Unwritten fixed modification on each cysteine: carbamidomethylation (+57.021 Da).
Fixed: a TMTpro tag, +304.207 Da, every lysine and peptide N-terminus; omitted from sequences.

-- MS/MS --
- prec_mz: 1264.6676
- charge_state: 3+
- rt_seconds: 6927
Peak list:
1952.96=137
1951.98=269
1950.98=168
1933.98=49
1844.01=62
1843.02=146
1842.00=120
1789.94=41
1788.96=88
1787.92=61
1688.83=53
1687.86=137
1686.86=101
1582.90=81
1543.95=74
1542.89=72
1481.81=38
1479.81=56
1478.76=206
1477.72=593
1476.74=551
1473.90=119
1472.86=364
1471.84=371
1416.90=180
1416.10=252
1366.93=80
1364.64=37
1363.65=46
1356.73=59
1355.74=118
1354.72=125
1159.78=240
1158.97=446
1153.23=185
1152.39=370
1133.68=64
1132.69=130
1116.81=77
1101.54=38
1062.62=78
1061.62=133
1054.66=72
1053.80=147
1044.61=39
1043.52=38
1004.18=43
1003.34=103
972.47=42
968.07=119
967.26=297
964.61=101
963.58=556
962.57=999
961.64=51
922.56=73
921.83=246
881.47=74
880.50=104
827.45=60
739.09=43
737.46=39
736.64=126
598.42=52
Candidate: YEFDIEFDIPITYPTTAPEIAVPELDGK
Probability correct: 0.90
PTMs: only the fixed ones
Molecular formula: C165[13C]14H269N31[15N]4O54
Error: +2.1 ppm
Backbone bonds with an ion: 12 of 27
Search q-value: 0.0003
Protein match: Ubiquitin-fold modifier-conjugating enzyme 1 (UFC1, Q9Y3C8)
Protein positions: 78-105
Measured neutral mass: 3790.981 Da
Order taken from the database: Y1-I5, F7-D8, P10-I11, P14-T16, P18-I20, P23-K28
Peak identities: 736.64 -> y11++ or y4 | 921.83 -> y15++ | 962.57 -> y6 | 963.58 -> y6 isotope | 972.47 -> b5 | 1003.34 -> y16++ | 1053.80 -> y17++ | 1061.62 -> y7 | 1062.62 -> y7 isotope | 1101.54 -> b6 | 1116.81 -> b16-H2O++ | 1132.69 -> y8 | 1133.68 -> y8 isotope | 1152.39 -> b17-H2O++ | 1158.97 -> y19++ | 1363.65 -> b8 | 1364.64 -> b8 isotope | 1416.10 -> b22++ | 1471.84 -> y11 | 1472.86 -> y11 isotope | 1476.74 -> b9 | 1477.72 -> b9 isotope | 1542.89 -> y12 | 1543.95 -> y12 isotope | 1686.86 -> b11 | 1787.92 -> b12 | 1842.00 -> y15 | 1843.02 -> y15 isotope | 1933.98 -> b13-NH3 | 1950.98 -> b13

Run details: organism=Homo sapiens. The study tested whether extending the post-mortem interval from 12 to 18 hours changes transcript and protein abundance in human donor retinas. Paired eyes from 7 donors were used: the right eye retina was preserved at 12 hours and the left eye at 18 hours. Proteins were measured by TMTpro 16-plex quantitative proteomics, with all samples in one multiplex split into high-pH fractions. Sample details: material: retina (macular punch inferior to fovea); mixed in multiplex: post-mortem interval 12 h and 18 h, 7 donors; fraction: high pH fraction 27% acetonitrile. Proteolysis was carried out with trypsin. These are CID spectra acquired on Orbitrap Eclipse. Low-resolution MS/MS; allow 0.5 m/z on fragment masses.